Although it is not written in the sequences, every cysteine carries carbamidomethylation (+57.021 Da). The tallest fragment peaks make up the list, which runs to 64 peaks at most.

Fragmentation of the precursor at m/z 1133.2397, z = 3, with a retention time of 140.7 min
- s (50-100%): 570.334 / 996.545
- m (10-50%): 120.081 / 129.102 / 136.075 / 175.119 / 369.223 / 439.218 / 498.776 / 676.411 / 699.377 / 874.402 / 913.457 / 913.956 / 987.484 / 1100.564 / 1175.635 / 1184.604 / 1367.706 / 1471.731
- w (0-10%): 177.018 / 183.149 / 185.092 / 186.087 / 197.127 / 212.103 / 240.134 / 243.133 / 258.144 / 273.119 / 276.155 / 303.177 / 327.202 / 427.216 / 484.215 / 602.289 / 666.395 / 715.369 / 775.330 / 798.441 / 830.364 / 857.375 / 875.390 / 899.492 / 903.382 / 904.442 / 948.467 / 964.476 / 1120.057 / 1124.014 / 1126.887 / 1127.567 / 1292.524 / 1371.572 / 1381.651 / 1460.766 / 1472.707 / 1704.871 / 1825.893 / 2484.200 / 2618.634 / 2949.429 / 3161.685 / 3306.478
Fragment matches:
- y1, 175.119
- y2, 303.177
- y5, 570.334
- y6, 699.377
- y7, 798.441
- y8, 899.492
- y9, 996.545
- y9++, 498.776
- y11, 1184.604
- y18, 1825.893
- y18++, 913.457
- b2, 186.087
- b3, 273.119
- b5, 484.215
- b8, 775.330
- b9, 874.402
- b10, 987.484
- b11, 1100.564
- b9-NH3, 857.375
- internal-SP, 185.092
- internal-PN, 212.103
- internal-SGL-H2O, 240.134
- internal-SGL, 258.144
- internal-PTVE, 427.216
- internal-PNGYAV, 602.289
- imm(Y), 136.075
- y18++ M+1, 913.956
Proposed peptides:
* QGSPNGYAVLLATQATPSGLGTEGMPTVEPGLQR, probability 0.98
Molecular formula: C146H237N41O50S; Monoisotopic mass: 3396.6984 Da; Precursor error: -0.3 ppm; Share of listed intensity explained: 65%; Protein match: Putative RNA-binding protein 15B (RBM15B, Q8NDT2); Species: Homo sapiens; Neutral mass: 3396.697 Da

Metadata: Material from Homo sapiens was analysed. Conditions of this sample: method: strong cation exchange fractionation; extract: strong cation exchange peptide fraction; fraction: SCX fraction 4. Proteins were proteolysed with trypsin. Dissociation method: HCD.